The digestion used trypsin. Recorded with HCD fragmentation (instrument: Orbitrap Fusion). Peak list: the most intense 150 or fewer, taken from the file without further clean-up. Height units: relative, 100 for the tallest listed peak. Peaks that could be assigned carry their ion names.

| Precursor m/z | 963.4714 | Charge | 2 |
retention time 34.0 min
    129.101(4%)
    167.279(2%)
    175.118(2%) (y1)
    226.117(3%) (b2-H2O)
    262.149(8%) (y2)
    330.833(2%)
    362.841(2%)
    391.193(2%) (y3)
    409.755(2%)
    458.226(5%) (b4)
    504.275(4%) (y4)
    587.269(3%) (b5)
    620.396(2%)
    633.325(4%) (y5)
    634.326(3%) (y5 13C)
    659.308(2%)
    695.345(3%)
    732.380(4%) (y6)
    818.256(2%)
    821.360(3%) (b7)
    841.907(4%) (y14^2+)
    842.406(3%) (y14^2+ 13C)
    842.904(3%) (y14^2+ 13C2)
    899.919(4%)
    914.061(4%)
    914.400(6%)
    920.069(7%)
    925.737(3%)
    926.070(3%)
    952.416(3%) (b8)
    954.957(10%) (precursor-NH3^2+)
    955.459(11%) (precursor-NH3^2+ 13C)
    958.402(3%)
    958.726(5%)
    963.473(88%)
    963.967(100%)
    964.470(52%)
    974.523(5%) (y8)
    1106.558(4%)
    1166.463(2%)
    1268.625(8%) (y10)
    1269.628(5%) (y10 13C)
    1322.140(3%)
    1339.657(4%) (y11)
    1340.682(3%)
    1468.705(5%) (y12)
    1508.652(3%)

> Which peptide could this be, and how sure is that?
KDVDEAYMNKVELESR (99%)

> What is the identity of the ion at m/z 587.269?
The peak at m/z 587.269 comes from b5, that is, the first 5 residues (KDVDE), charge 1+.